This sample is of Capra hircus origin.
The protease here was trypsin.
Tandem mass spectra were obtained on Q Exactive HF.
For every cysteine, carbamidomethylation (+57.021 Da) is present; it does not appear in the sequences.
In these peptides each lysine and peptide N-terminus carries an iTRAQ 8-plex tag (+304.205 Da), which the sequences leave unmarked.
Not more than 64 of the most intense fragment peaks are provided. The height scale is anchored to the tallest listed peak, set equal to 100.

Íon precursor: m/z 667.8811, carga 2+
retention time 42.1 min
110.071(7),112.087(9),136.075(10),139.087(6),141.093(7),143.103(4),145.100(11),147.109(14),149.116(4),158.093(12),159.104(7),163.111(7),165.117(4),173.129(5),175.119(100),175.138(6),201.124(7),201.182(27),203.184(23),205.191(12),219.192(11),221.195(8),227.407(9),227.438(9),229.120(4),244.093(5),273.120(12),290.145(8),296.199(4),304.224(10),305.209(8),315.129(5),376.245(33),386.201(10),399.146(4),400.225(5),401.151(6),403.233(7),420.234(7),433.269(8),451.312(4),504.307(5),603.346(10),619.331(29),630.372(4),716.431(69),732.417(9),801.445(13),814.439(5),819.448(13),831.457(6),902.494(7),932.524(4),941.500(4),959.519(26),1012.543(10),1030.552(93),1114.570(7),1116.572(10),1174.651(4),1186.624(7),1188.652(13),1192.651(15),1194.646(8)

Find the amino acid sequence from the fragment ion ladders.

Precursor (2+) at m/z 667.8811: neutral mass 1333.748 Da.

y ions read from the C-terminal end; the starting point is water plus a proton (19.018):
y1 175.119: +156.101 = R
y2 290.145: +115.026 = D
y3 403.233: +113.088 = L/I
y5 603.346: +200.113 = maybe L/I + S, or T + V; order not shown
y6 716.431: +113.085 = L/I
y7 831.457: +115.026 = D
y8 902.494: +71.037 = A
y9 959.519: +57.025 = G
From the last y ion to the whole peptide (MH+): 375.24 = A with the terminal +304.21

b ladder from the N-terminus, baseline proton = 1.007:
b1 376.245: +375.238 = A with the terminal +304.21
b2 433.269: +57.024 = G
b3 504.307: +71.038 = A
b4 619.331: +115.024 = D
b5 732.417: +113.086 = L/I
b6 819.448: +87.031 = S
b7 932.524: +113.076 = L/I
End of the b ladder to MH+ - H2O: 384.22 = a gap (residues unknown)

The peptide comes out as AGADLSLLDR, calculated mass 1333.751 Da. The mass differences alone cannot distinguish L from I.

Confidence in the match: 0.99
Identified fragments:
| m/z | ion |
|---|---|
| 112.09 | imm. R-NH3 |
| 158.09 | y1-NH3 |
| 173.13 | int(LS-CO) |
| 175.12 | y1 |
| 201.12 | int(LS) |
| 244.09 | int(GAD) |
| 273.12 | y2-NH3 |
| 290.15 | y2 |
| 376.25 | b1 |
| 386.20 | y3-NH3 |
| 403.23 | y3 |
| 433.27 | b2 |
| 504.31 | b3 |
| 603.35 | y5 |
| 619.33 | b4 |
| 716.43 | y6 |
| 732.42 | b5 |
| 801.45 | b6-H2O |
| 814.44 | y7-NH3 |
| 819.45 | b6 |
| 831.46 | y7 |
| 902.49 | y8 |
| 932.52 | b7 |
| 941.50 | y9-H2O |
| 959.52 | y9 |